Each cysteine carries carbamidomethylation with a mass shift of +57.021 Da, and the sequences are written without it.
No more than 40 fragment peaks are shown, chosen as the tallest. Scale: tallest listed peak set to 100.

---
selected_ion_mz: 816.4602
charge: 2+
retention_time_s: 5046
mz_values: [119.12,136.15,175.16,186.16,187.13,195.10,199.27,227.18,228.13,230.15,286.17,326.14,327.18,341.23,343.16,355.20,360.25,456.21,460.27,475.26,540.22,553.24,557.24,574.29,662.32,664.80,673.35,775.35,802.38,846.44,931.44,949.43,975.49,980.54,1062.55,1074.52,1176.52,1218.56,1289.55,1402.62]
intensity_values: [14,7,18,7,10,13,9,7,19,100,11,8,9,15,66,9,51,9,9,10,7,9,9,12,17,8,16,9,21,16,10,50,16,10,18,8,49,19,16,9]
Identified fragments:
* 175.16 = y1
* 230.15 = b2
* 286.17 = y2-17
* 326.14 = b3-17
* 343.16 = b3
* 360.25 = y3
* 456.21 = b4
* 475.26 = y4
* 553.24 = b5-17
* 557.24 = y5-17
* 574.29 = y5
* 673.35 = y6
* 802.38 = y7
* 931.44 = y8-18 or a8
* 949.43 = y8
* 1062.55 = y9
* 1176.52 = y10
* 1289.55 = y11
* 1402.62 = y12
Likeliest peptide: TQLINLFEVVDGKR
How sure: very high, 99%
Modified residues: none; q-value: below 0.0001; Neutral mass: 1630.906 Da; Residues the ladder does not order: T1-Q2, G12-K13

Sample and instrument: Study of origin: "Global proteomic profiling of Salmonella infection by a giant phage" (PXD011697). Sample: Salmonella phage SPN3US. Proteins were subjected to digestion with trypsin. Instrument: Orbitrap Fusion Lumos. Fragment m/z values are accurate only to about 0.5.